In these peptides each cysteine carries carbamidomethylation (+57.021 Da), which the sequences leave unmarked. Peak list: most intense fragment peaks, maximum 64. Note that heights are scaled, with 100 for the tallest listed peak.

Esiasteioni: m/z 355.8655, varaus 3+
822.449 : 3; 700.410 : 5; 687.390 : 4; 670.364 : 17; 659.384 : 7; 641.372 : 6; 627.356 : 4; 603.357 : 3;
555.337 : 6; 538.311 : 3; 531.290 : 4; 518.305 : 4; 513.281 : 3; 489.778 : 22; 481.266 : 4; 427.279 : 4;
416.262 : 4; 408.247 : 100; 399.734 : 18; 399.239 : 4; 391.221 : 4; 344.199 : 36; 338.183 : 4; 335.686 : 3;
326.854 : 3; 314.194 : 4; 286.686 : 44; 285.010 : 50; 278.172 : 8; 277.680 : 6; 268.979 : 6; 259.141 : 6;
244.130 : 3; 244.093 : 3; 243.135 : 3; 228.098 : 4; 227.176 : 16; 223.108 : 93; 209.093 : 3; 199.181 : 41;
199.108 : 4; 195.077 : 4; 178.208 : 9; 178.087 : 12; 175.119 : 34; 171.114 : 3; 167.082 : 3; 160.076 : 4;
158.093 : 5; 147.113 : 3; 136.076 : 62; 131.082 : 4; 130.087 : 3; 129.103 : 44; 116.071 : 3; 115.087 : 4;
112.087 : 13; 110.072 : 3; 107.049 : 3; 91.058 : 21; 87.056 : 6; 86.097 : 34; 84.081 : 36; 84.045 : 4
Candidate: SYKN(+0.98)QIRR
Confidence: 98%
Mods: deamidation on N4 | Molecular formula: C45H76N16O14 | Monoisotopic mass: 1064.5727 Da | Precursor mass error: +1.9 ppm | Explained intensity: 64% | Backbone bonds with an ion: 5 of 7
Labelled peaks: 408.247 is y6(2+) | 223.108 is a2 | 136.076 is imm. Y | 286.686 is y4(2+) | 84.081 is imm. K-NH3 | 344.199 is y5(2+) | 86.097 is imm. L/I | 175.119 is y1 | 489.778 is y7(2+) | 399.734 is y6-NH3(2+) | 670.364 is y5-NH3 | 112.087 is imm. R-NH3 | 278.172 is y4-NH3(2+) | 555.337 is y4-NH3 | 158.093 is y1-NH3 | 84.045 is imm. Q-NH3 | 427.279 is y3-NH3 | 314.194 is y2-NH3 | 687.390 is y5 | 481.266 is y7-NH3(2+) | 513.281 is int. N(+0.98)QIR | 335.686 is y5-NH3(2+) | 326.854 is y7(3+) | 244.093 is int. N(+0.98)Q | 244.130 is int. KN(+0.98)

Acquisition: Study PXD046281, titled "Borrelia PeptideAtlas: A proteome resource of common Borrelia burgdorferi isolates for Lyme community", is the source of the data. Sample origin: Borreliella burgdorferi. Sample details: run type: fraction series; strain: B31-5A4; extract: total proteome, high pH reversed-phase fractionation; fraction: fraction 3.